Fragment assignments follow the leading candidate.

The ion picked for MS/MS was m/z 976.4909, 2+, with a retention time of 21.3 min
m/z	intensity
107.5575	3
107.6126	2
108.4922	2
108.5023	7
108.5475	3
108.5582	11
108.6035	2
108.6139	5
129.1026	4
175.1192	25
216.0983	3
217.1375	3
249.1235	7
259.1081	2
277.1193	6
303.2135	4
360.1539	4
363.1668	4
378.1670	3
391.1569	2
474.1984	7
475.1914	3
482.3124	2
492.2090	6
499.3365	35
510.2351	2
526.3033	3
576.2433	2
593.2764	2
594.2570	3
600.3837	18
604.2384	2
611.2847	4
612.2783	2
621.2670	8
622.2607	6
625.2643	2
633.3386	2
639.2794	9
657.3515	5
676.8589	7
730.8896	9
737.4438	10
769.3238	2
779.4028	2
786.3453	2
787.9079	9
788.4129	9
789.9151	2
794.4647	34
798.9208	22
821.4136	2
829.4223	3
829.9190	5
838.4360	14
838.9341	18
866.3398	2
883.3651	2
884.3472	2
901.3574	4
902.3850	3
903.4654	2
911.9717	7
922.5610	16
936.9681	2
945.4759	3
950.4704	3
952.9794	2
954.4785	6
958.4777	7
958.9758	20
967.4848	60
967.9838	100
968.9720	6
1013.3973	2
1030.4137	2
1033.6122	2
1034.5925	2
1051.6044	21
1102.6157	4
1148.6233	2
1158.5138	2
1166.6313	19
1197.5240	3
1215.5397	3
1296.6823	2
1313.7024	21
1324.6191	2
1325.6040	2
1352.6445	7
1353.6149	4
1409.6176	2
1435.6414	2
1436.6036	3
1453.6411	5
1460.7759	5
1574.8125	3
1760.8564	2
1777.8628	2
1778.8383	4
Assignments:
967.9838 prec-NH3(2+)
967.4848 prec-H2O(2+)
499.3365 y4
794.4647 y7
175.1192 y1
1051.6044 y9
1313.7024 y11
1166.6313 y10
600.3837 y5
838.9341 y14(2+) iso1
922.5610 y8
838.4360 y14(2+)
737.4438 y6
730.8896 y12(2+)
788.4129 y13(2+) iso1
639.2794 b5
787.9079 y13(2+)
621.2670 b5-H2O
249.1235 a2
474.1984 b4-H2O
911.9717 y15(2+)
492.2090 b4
622.2607 b5-NH3
277.1193 b2
1460.7759 y12
657.3515 y11(2+)
829.9190 y14-NH3(2+)
1453.6411 b12
303.2135 y2
360.1539 b3-H2O
363.1668 internal FTN
611.2847 a5
378.1670 b3
829.4223 y14-H2O(2+)
216.0983 internal TN
526.3033 y9(2+)
1574.8125 y13
1215.5397 b10
1197.5240 b10-H2O
1436.6036 b12-NH3
1777.8628 b15
1158.5138 b9
1296.6823 y11-NH3
903.4654 y15-NH3(2+)
259.1081 b2-H2O
1030.4137 b8
884.3472 b7-NH3
1435.6414 b12-H2O
769.3238 b6-NH3
1013.3973 b8-NH3
1148.6233 y10-H2O
779.4028 y13-NH3(2+)
883.3651 b7-H2O
786.3453 b6
510.2351 internal FTNF
482.3124 y4-NH3
Leading candidate: EFTNFFDEKGHTPVKR [almost certain]
Modifications: none | Calculated mass: 1950.9588 Da | Precursor mass error: +4.3 ppm | Cleavages seen: 14 of 15 | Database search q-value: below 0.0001 | Protein: Alanine--tRNA ligase (alaS, P61710) | Position in protein: 67-82 | Precursor neutral mass: 1950.967 Da | Stretches of unproven order: P13-V14

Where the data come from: The study covers Nitratidesulfovibrio vulgaris str. Hildenborough and Methanococcus maripaludis S2. Conditions of this sample: treatment: monoculture; material: whole cells; medium: CCMA medium, anaerobic, 37 °C; time: stationary phase. The protein sample was treated with trypsin for digestion. MS2 spectra: HCD, acquired on Orbitrap Exploris 480.